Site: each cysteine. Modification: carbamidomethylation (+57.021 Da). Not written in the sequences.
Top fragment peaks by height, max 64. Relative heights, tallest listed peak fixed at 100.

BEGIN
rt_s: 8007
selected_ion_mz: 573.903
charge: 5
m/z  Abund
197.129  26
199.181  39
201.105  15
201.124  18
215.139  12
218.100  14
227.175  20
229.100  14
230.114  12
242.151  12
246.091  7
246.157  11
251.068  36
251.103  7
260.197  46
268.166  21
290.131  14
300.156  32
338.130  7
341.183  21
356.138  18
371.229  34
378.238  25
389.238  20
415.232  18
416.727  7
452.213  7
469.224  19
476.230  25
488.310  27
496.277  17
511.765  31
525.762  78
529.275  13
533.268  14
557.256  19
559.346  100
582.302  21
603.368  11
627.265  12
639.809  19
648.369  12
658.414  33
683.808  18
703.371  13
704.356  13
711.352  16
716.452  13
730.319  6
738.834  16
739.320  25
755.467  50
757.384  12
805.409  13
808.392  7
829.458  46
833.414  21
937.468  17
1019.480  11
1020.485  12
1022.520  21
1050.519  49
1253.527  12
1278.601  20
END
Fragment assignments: y2 (260.197), y3 (389.238), y4 (488.310), y5 (559.346), y6 (658.414), y7 (755.467), y7^2+ (378.238), b3 (356.138), b4 (469.224), b9^2+ (476.230), b10 (1050.519), b10^2+ (525.762), b12 (1278.601), b12^2+ (639.809), y3-H2O (371.229), b3-H2O (338.130), a10 (1022.520), internal VP (197.129), internal PM-CO (201.105), internal SL (201.124), internal PM (229.100), internal YS (251.103), internal PVA (268.166), internal AVE (300.156), internal PDK (341.183), internal PVAVE (496.277)
Hits: {"MSHLGRPDGVPMPDKYSLEPVAVELK": "fairly high"}
Molecular formula: C127H205N33O38S2
Share of listed intensity explained: 55%
Cleavages seen: 11 of 25
Protein's organism: Homo sapiens
Observed mass: 2864.479 Da

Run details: Derived from Homo sapiens. Experimental condition: material: colon mucosa biopsy (sigmoid); clinical group: ulcerative colitis (non-inflamed tissue); method: nanoLC C18, Q Exactive Plus, positive DDA, label-free. MS/MS fragmentation: HCD.